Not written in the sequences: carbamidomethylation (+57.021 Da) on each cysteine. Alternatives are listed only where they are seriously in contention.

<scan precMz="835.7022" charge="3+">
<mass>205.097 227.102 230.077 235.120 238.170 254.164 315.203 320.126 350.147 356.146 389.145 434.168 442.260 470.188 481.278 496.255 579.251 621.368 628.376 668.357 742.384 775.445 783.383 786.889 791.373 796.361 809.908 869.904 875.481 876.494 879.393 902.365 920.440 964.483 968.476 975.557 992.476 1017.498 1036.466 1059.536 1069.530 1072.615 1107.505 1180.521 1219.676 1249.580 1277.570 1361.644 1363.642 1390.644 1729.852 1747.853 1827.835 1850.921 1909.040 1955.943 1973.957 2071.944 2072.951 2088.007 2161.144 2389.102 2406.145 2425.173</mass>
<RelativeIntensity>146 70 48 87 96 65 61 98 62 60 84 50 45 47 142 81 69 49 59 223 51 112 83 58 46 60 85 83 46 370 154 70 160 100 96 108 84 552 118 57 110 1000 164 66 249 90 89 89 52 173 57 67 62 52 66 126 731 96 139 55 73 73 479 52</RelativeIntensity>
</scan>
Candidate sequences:
1. GFDNPEENS(ph)SEFPVTFK(+4)EESK(+4): 60%
2. GFDNPEENSS(ph)EFPVTFK(+4)EESK(+4): 35%
Protein match: MAX gene-associated protein (MGA, Q8IWI9)
Location: 2119-2139
Species: Homo sapiens
Measured neutral mass: 2504.085 Da
Identified fragments (best match):
  238.170 y(2)
  496.255 y(4)
  628.376 y(5)
  775.445 y(6)
  876.494 y(7)
  975.557 y(8)
  1072.615 y(9)
  1219.676 y(10)
  2071.944 y(17)
  1036.466 y(17)++
  205.097 b(2)
  320.126 b(3)
  434.168 b(4)
  809.908 y(14)-H3PO4++
  1747.853 y(15)-H3PO4
  1827.835 y(15)-H2O
  1973.957 y(17)-H3PO4
  2088.007 y(18)-H3PO4
  227.102 PE internal
  230.077 DN internal
  356.146 PEE internal
  470.188 NPEE internal
  2072.951 y(17) isotope

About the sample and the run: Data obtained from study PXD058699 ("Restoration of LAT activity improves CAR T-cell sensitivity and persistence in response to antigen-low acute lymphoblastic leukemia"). Organism(s): Homo sapiens. Protease used: trypsin. Instrument | Q Exactive HF-X. Peaks come from MaxQuant's processed lists, in which most multiply charged fragments are given as 1+.